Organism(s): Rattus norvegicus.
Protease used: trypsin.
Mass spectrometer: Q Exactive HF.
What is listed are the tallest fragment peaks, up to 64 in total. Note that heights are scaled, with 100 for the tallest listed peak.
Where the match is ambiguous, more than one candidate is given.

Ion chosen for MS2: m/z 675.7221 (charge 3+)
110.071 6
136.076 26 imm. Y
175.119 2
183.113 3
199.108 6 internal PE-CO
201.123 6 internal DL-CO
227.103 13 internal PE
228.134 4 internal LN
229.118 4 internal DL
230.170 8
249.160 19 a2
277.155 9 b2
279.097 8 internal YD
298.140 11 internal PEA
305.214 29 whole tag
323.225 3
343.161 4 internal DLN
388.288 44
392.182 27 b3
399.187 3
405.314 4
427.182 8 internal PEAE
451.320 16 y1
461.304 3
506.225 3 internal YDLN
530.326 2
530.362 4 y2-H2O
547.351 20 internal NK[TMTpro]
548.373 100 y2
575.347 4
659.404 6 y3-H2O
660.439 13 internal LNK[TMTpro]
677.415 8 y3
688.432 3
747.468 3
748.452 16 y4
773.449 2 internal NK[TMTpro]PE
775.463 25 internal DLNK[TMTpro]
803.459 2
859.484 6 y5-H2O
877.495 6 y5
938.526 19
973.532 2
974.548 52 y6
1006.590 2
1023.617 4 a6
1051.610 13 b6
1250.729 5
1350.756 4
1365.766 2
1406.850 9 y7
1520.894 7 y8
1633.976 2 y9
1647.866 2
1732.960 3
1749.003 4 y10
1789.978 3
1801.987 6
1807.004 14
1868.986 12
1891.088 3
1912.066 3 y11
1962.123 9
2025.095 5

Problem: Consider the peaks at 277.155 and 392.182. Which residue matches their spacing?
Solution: Measured gap 115.027 versus residue mass 115.027: a match to aspartate (D).

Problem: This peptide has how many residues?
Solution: 12 residues.

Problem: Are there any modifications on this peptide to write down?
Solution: Yes. Modification list: a TMTpro tag on K6 and a TMTpro tag on K12.

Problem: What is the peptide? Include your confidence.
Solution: IYDLNK[TMTpro]PEAEPK[TMTpro] (99%)

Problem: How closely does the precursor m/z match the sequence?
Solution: Error in ppm: +0.3 (calculated m/z 675.7219).

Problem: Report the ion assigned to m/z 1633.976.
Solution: m/z 1633.976 is labelled y9, which refers to the last 9 residues (LNKPEAEPK), charge 1+.

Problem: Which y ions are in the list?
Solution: y1, y2, y3, y4, y5, y6, y7, y8, y9, y10 and y11.